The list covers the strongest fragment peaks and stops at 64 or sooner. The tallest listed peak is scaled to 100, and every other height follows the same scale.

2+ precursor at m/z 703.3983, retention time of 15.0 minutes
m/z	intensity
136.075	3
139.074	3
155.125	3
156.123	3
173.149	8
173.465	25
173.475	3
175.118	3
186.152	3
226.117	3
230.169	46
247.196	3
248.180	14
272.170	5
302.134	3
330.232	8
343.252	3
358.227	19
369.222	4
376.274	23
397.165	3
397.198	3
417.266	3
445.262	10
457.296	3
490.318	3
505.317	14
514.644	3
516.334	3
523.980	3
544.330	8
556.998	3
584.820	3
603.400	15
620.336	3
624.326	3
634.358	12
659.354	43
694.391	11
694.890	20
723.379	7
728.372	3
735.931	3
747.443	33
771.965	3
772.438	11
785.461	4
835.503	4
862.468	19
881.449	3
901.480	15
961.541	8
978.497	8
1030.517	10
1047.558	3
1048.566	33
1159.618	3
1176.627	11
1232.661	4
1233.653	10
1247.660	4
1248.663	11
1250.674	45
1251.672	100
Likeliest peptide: (tmt)-QSVDIEEK(tmt)
Reliability: 99%
Modifications: a TMT 6/10/11-plex tag on the N-terminus and a TMT 6/10/11-plex tag on K8
Elemental formula: C55[13C]8H106N12[15N]2O21
Mass error: -3.2 ppm
Bonds covered: 7 of 7
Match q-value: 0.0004
Protein: Calcofluor white hypersensitive protein (CTHT_0051050, G0SDA2)
Taxon: Chaetomium thermophilum
What each peak is: 230.169 -> tag ion | 659.354 -> b4 | 747.443 -> y4 | 1048.566 -> y7 | 376.274 -> y1 | 694.890 -> prec-NH3(2+) | 358.227 -> b1 | 862.468 -> y5 | 901.480 -> b6 | 505.317 -> y2 | 634.358 -> y3 | 694.391 -> prec-H2O(2+) | 772.438 -> b5 | 1030.517 -> b7 | 445.262 -> b2 | 961.541 -> y6 | 544.330 -> b3 | 330.232 -> a1 | 417.266 -> a2 | 516.334 -> a3 | 302.134 -> int SVD

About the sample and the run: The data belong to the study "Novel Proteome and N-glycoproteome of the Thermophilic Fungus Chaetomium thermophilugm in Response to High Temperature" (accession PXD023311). The sample under study is from Thermochaetoides thermophila. Conditions of this sample: strain: CGMCC 3.17990; material: mycelium; medium: CCM medium; time: 3 days growth; temperature: 30, 50 and 55 °C mixed in one TMT set; fraction: 2. Protease used: trypsin. Acquired on Q Exactive Plus with HCD.